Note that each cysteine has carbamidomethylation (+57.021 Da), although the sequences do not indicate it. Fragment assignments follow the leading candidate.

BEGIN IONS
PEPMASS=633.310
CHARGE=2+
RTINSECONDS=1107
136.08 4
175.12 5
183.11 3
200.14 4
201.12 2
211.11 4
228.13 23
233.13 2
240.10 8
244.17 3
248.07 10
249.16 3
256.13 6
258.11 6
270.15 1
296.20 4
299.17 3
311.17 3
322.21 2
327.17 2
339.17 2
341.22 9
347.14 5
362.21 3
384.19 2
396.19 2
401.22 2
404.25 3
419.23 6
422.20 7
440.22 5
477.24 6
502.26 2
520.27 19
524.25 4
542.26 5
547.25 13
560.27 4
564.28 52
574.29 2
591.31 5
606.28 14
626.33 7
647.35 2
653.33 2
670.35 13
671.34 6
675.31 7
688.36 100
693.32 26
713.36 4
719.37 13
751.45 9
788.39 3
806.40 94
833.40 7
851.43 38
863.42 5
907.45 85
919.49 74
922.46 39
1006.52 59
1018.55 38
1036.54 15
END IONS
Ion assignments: y1 +R at 175.12; y4 +TSN at 477.24; y5 +E at 606.28; y6 +I at 719.37; y7 +S at 806.40; y8 +L at 919.49; y9 +V at 1018.55; b2 +SC at 248.07; b3 +V at 347.14; b5 +LS at 547.25; y7-H2O at 788.39
Assignment: SCVLSIETSNR
Match probability: 99%
Modifications: only the fixed ones
Theoretical neutral mass: 1264.6082 Da
Share of listed intensity explained: 30%
Bond coverage: 7 of 10
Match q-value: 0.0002
Source protein: Uncharacterized protein (PPAR00522_LOCUS17407, A0A7S0VAL2)
Location: 196-206
Residues whose order the peaks leave open: S1-C2, T8-N10
Apparently also in the isolation window: LNIAYPATGSQK, charge 2, m/z 631.84; its peaks: b2 at 228.13; b3 at 341.22; y3 at 362.21; y4 at 419.23; y5 at 520.27; y6 at 591.31; y7 at 688.36; y8 at 851.43; y9 at 922.46

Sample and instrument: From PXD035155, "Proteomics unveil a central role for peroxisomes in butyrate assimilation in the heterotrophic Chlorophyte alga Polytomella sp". The sample was prepared from Polytomella sp. SAG 198.80. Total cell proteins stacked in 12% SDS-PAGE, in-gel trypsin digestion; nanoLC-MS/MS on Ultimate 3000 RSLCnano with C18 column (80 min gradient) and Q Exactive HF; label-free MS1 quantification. Recorded for this sample: strain: SAG 198.80; material: cells; medium: HAP medium with acetate (1 gC/L); time: exponential growth phase. The proteins underwent trypsin digestion. The measurements were made on Q Exactive HF.